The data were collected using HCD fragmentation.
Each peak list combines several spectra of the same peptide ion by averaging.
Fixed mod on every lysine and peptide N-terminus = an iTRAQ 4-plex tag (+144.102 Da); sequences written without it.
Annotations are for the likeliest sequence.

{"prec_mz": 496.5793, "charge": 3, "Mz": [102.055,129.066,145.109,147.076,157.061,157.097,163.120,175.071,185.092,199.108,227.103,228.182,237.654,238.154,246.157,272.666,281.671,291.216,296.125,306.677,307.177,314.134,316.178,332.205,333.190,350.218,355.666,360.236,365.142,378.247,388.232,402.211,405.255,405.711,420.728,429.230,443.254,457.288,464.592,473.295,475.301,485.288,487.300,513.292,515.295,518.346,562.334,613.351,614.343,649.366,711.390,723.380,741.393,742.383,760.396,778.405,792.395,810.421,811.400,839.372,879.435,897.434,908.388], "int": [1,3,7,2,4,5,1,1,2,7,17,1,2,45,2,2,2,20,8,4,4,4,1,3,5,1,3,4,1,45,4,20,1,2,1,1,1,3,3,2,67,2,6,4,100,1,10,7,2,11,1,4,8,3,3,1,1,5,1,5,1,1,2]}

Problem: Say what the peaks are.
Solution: y1 (291.216), y2 (378.247), y3 (475.301), y3++ (238.154), y4 (562.334), y4++ (281.671), y5 (649.366), y6 (778.405), b1 (246.157), b2 (333.190), b6 (839.372), y2-H2O (360.236), y3-H2O (457.288), y4-H2O++ (272.666), y5-H2O++ (316.178), y6-H2O (760.396), y7-H2O++ (429.230), b3-H3PO4 (402.211), b4-H3PO4 (515.295), b6-H3PO4 (741.393), b7-H2O (908.388), int. SS-CO (147.076), int. SS-H2O (157.061), int. SP-CO (157.097), int. SS (175.071), int. SP (185.092), int. PE-CO (199.108), int. PE (227.103), int. PES-H2O (296.125), int. PES (314.134), immonium E (102.055), whole tag (145.109)

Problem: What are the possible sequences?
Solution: TSS[+79.9663]LPESSPSK
Assignment confidence: 0.95

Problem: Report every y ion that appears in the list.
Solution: y1, y2, y3, y4, y5 and y6.

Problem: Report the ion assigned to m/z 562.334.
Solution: You are looking at y4 at m/z 562.334, which corresponds to the last 4 residues (SPSK), charge 1+.

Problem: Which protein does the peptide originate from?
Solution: LIM domain and actin-binding protein 1 (Lima1, Q9ERG0), residues 365 to 375.